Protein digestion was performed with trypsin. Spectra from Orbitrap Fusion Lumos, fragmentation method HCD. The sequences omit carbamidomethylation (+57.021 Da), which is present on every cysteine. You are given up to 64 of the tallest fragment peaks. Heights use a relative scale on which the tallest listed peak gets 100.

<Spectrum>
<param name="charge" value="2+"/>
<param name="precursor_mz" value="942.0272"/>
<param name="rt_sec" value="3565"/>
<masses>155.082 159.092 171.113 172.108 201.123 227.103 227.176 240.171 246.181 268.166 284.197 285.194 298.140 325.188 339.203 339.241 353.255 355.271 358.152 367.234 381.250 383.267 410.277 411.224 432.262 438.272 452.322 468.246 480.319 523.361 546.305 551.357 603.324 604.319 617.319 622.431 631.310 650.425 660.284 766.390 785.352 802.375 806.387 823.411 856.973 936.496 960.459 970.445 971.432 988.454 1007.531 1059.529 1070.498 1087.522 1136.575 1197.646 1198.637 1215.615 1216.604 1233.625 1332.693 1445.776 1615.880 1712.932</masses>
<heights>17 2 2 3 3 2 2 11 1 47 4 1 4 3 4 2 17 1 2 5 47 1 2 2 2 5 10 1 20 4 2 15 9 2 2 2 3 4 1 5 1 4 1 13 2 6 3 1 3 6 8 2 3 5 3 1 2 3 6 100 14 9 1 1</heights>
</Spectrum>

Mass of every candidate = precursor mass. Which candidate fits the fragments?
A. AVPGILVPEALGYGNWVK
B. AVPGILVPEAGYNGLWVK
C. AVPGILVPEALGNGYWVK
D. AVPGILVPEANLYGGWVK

A
Ion types: b and y; matched: 22 for A, 18 for B, 20 for C and 19 for D.

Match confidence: very high
Ion assignments:
ion	m/z
y2 +VK	246.181
y3 +W	432.262
y4 +N	546.305
y5 +G	603.324
y6 +Y	766.390
y7 +G	823.411
y8 +L	936.496
y9 +A	1007.531
y10 +E	1136.575
y11 +P	1233.625
y11^2	617.319
y12 +V	1332.693
y13 +L	1445.776
y15 +GI	1615.880
y16 +P	1712.932
y16^2	856.973
b2 +AV	171.113
b3 +P	268.166
b4 +G	325.188
b5 +I	438.272
b6 +L	551.357
b7 +V	650.425
y7-NH3	806.387
y11-H2O	1215.615
y11-NH3	1216.604
a3	240.171
a5	410.277
a6	523.361
a7	622.431
PG internal	155.082
PE internal	227.103
IL internal	227.176
GIL internal	284.197
PEA internal	298.140
GNW internal	358.152
VPGI internal	367.234
PGIL internal	381.250
GILV internal	383.267
PEAL internal	411.224
PEALG internal	468.246
PGILV internal	480.319
PEALGY internal	631.310
Imm-W	159.092